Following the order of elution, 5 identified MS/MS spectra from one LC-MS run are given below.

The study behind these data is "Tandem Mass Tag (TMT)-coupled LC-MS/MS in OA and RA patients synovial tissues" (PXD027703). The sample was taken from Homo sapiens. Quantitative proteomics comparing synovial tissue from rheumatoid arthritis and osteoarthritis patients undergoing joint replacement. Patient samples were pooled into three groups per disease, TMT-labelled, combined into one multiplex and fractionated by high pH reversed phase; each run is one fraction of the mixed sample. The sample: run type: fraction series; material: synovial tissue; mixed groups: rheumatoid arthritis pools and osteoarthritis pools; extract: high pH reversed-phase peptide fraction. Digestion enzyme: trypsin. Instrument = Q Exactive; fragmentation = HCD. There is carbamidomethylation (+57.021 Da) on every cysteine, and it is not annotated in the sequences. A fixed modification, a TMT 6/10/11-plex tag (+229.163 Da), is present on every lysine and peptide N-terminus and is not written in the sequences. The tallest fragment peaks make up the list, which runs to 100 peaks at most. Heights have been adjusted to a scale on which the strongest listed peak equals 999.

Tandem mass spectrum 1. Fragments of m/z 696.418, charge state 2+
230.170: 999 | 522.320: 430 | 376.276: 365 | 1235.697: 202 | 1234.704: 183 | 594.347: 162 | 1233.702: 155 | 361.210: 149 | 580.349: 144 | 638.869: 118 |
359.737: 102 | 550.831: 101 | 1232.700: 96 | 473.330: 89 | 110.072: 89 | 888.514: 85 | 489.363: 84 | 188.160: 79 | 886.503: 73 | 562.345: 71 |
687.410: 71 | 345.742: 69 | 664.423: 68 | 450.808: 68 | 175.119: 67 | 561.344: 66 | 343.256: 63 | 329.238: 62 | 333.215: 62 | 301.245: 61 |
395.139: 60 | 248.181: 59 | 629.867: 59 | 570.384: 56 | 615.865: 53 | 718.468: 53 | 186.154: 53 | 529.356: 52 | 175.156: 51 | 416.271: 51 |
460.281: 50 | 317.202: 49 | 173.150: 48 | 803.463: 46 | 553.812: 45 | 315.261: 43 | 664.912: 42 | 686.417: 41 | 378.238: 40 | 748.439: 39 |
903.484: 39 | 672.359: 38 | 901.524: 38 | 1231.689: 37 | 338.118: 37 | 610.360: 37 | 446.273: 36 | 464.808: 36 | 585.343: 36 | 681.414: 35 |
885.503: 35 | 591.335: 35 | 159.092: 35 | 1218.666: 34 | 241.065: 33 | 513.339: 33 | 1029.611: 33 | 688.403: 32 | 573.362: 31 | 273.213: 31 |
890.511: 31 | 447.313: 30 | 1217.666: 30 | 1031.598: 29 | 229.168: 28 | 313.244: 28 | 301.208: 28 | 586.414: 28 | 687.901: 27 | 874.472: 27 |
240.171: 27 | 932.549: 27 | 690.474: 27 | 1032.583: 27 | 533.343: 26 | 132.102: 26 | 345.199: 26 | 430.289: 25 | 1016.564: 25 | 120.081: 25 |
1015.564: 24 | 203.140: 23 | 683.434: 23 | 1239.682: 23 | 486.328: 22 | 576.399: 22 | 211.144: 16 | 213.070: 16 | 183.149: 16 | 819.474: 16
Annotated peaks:
| m/z | ion |
|---|---|
| 230.17 | cleaved tag |
| 333.22 | a(1) |
| 361.21 | b(1) |
| 376.28 | y(1) |
| 460.28 | b(2) |
| 489.36 | y(2) |
| 573.36 | b(3) |
| 576.40 | y(3) |
| 687.41 | b(4) |
| 687.90 | parent-NH3 2+ |
| 688.40 | y(4)-NH3 |
| 819.47 | y(5) |
| 903.48 | b(6) |
| 932.55 | y(6) |
| 1016.56 | b(7) |
Best hit: MVLNESLK (highly likely, 90%)

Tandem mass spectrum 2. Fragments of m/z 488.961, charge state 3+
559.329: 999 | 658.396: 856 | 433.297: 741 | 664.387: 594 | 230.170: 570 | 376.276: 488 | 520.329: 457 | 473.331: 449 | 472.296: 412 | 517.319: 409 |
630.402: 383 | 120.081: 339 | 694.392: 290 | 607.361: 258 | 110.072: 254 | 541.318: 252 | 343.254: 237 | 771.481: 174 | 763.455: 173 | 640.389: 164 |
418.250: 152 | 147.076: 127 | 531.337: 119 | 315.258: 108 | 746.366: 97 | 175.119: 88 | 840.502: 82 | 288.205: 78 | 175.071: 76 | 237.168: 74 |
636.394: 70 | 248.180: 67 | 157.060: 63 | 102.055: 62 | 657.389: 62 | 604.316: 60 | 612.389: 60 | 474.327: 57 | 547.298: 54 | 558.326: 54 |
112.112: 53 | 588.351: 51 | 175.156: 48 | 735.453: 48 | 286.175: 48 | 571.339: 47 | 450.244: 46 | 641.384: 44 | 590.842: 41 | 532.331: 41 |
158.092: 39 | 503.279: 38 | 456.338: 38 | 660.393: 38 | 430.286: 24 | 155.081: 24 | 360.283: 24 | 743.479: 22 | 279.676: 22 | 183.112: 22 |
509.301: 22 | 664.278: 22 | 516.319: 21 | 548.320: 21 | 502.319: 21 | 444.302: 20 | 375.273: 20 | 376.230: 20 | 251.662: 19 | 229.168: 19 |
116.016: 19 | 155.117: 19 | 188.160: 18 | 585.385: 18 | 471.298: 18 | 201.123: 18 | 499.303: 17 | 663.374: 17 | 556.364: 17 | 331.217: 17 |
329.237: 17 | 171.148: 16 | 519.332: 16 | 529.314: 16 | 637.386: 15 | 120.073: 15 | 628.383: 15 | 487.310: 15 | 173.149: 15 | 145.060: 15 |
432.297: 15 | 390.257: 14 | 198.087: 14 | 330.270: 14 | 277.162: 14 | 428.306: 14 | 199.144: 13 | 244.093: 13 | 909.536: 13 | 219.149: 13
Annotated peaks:
| m/z | ion |
|---|---|
| 102.06 | Imm-E |
| 145.06 | SG internal |
| 147.08 | SS-CO internal |
| 157.06 | SS-H2O internal |
| 175.07 | SS internal |
| 183.11 | LS-H2O internal |
| 201.12 | LS internal |
| 230.17 | cleaved tag |
| 251.66 | y(3)-H2O 2+ |
| 315.26 | a(1) |
| 343.25 | b(1) |
| 376.28 | y(1) |
| 433.30 | y(2) |
| 444.30 | a(2) |
| 472.30 | b(2) |
| 502.32 | y(3)-H2O |
| 520.33 | y(3) |
| 531.34 | a(3) |
| 541.32 | b(3)-H2O |
| 559.33 | b(3) |
| 607.36 | y(4) |
| 630.40 | a(4) |
| 640.39 | b(4)-H2O |
| 658.40 | b(4) |
| 694.39 | y(5) |
| 771.48 | b(5) |
| 840.50 | b(6)-H2O |
Best hit: IESVLSSSGK (almost certain, 99%)

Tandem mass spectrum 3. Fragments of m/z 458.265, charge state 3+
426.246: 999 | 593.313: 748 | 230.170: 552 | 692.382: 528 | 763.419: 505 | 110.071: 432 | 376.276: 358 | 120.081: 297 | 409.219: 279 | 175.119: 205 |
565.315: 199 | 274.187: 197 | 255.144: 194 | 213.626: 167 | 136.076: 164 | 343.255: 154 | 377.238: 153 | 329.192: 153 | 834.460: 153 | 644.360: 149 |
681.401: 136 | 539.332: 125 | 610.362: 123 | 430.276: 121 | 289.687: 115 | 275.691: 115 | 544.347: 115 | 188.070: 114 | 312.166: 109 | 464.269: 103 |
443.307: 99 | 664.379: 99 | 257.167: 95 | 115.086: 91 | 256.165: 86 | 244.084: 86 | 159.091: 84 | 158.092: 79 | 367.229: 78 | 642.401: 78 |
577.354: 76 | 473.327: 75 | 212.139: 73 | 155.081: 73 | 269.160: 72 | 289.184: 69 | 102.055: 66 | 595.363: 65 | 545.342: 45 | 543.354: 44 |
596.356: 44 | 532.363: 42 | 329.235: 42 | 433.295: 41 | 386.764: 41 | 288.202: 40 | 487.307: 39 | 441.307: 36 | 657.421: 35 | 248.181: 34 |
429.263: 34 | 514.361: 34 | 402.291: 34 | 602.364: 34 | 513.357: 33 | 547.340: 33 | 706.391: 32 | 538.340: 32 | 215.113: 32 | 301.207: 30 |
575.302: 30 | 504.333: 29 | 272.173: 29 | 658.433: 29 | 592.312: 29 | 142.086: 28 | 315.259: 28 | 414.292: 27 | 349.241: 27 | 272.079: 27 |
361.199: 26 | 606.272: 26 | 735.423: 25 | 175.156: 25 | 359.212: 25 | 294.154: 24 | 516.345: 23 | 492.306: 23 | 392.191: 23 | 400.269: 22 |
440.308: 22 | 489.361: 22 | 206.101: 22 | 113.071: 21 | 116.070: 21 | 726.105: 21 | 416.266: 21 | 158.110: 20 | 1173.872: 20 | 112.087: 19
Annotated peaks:
| m/z | ion |
|---|---|
| 102.06 | Imm-E |
| 112.09 | Imm-R-NH3 |
| 120.08 | Imm-F |
| 155.08 | PG internal |
| 158.09 | y(1)-NH3 |
| 175.12 | y(1) |
| 213.63 | y(4) 2+ |
| 230.17 | cleaved tag |
| 255.14 | y(2)-NH3 |
| 256.17 | AAL internal |
| 272.17 | y(2) |
| 312.17 | y(3)-NH3 |
| 329.19 | y(3) |
| 349.24 | a(1) |
| 377.24 | b(1) |
| 409.22 | y(4)-NH3 |
| 426.25 | y(4) |
| 464.27 | b(2) |
| 539.33 | y(5) |
| 565.32 | a(3) |
| 575.30 | b(3)-H2O |
| 593.31 | b(3) |
| 610.36 | y(6) |
| 664.38 | y(7)-NH3 |
| 681.40 | y(7) |
| 692.38 | b(4) |
| 735.42 | a(5) |
| 763.42 | b(5) |
| 834.46 | b(6) |
Best hit: FSEVAALPGPR (almost certain, 99%)

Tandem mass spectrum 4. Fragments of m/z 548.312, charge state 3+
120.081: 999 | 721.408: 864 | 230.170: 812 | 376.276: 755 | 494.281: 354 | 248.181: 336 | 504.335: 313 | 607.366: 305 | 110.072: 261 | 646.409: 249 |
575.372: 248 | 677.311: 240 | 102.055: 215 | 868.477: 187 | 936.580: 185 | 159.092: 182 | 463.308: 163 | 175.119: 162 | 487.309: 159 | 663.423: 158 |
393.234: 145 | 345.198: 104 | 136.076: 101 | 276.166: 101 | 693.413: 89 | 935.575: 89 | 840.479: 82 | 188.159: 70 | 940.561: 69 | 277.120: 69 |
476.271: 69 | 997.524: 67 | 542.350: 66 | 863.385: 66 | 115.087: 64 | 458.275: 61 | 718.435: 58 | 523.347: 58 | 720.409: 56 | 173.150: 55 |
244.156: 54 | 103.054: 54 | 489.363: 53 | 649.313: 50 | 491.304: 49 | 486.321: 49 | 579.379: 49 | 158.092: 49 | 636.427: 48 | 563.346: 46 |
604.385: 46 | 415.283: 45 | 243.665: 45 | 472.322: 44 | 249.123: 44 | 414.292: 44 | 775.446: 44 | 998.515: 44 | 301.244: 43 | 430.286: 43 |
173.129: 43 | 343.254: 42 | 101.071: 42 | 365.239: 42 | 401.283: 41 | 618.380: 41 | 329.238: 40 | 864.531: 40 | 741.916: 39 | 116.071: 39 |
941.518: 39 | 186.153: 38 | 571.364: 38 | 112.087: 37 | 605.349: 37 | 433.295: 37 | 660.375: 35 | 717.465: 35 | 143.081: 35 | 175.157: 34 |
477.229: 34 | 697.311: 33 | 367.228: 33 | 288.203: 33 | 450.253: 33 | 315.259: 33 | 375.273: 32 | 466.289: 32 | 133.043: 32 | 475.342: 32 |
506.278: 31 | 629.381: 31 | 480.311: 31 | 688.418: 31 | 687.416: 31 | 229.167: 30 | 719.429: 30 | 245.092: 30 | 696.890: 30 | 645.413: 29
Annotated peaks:
| m/z | ion |
|---|---|
| 101.07 | Imm-Q |
| 102.06 | Imm-E |
| 115.09 | AA-CO internal |
| 120.08 | Imm-F |
| 136.08 | Imm-Y |
| 143.08 | AA internal |
| 230.17 | cleaved tag |
| 244.16 | y(2)-NH3 2+ |
| 249.12 | FE-CO internal |
| 277.12 | FE internal |
| 365.24 | a(1) |
| 376.28 | y(1) |
| 393.23 | b(1) |
| 466.29 | a(2) |
| 476.27 | b(2)-H2O |
| 486.32 | y(2)-H2O |
| 487.31 | y(2)-NH3 |
| 494.28 | b(2) |
| 504.34 | y(2) |
| 575.37 | y(3) |
| 607.37 | b(3) |
| 629.38 | y(4)-NH3 |
| 646.41 | y(4) |
| 693.41 | a(4) |
| 721.41 | b(4) |
| 775.45 | y(5) |
| 840.48 | a(5) |
| 868.48 | b(5) |
| 997.52 | b(6) |
Best hit: YTLNFEAAQK (almost certain, 99%)

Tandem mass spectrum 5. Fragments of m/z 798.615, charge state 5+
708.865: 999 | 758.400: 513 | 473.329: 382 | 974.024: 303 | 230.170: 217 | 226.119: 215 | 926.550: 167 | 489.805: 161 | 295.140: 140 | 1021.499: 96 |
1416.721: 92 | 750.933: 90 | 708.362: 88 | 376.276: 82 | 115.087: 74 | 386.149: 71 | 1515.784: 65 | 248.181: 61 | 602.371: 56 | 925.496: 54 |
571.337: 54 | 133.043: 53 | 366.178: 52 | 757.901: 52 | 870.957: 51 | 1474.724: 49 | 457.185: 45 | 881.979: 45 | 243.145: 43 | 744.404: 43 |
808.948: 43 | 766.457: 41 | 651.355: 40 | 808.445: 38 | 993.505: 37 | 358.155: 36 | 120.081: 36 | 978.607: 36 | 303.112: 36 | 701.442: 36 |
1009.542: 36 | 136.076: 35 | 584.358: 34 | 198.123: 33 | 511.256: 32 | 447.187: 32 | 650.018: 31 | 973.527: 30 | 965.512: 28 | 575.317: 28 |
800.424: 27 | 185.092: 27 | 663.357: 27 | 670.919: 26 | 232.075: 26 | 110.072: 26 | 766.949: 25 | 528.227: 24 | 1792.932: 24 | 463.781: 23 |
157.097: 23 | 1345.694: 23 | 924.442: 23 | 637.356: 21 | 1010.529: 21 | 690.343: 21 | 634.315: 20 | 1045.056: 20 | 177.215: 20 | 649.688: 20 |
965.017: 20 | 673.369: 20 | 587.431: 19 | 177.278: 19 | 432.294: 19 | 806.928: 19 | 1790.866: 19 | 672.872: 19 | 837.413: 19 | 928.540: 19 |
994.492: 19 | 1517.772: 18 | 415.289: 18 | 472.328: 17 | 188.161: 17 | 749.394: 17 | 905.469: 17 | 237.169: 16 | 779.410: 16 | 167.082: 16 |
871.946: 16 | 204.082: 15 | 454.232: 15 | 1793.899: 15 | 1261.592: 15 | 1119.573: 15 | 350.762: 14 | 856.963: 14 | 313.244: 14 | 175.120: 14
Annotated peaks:
| m/z | ion |
|---|---|
| 120.08 | Imm-F |
| 133.04 | Imm-C(cam) |
| 136.08 | Imm-Y |
| 157.10 | PS-CO internal |
| 167.08 | PS-H2O internal |
| 185.09 | PS internal |
| 198.12 | PQ-CO internal |
| 204.08 | CA-CO internal |
| 226.12 | PQ internal |
| 230.17 | cleaved tag |
| 232.08 | CA internal |
| 237.17 | y(2) 2+ |
| 303.11 | CAA internal |
| 350.76 | b(2) 2+ |
| 376.28 | y(1) |
| 386.15 | PQC internal |
| 415.29 | GK internal |
| 432.29 | b(3) 2+ |
| 447.19 | PSFD internal |
| 454.23 | PQVE internal |
| 457.19 | PQCA internal |
| 463.78 | y(6) 2+ |
| 473.33 | y(2) |
| 489.81 | b(4) 2+ |
| 528.23 | PQCAA internal |
| 571.34 | b(5) 2+ |
| 575.32 | CGK internal |
| 584.36 | y(3)-H2O |
| 587.43 | b(1) |
| 602.37 | y(3) |
| 649.69 | y(13) 3+ |
| 650.02 | y(13) 3+ M+1 |
| 651.36 | b(6) 2+ |
| 670.92 | y(8) 2+ |
| 673.37 | y(14) 3+ |
| 690.34 | DCGK internal |
| 701.44 | y(4) |
| 708.87 | b(7) 2+ |
| 749.39 | b(8)-H2O 2+ |
| 750.93 | y(9) 2+ |
| 758.40 | b(8) 2+ |
| 806.93 | b(9) 2+ |
| 808.45 | y(10) 2+ |
| 808.95 | y(10) 2+ M+1 |
| 870.96 | b(10) 2+ |
| 881.98 | y(11) 2+ |
| 925.50 | y(12) 2+ |
| 926.55 | y(6) |
| 965.02 | y(13)-H2O 2+ |
| 965.51 | y(13)-NH3 2+ |
| 974.02 | y(13) 2+ |
| 978.61 | b(4) |
| 1009.54 | y(14) 2+ |
| 1045.06 | y(15) 2+ |
| 1416.72 | b(7) |
| 1515.78 | b(8) |
Best hit: KLYDYCDVPQCAAPSFDCGKPQVEPK (almost certain, 99%)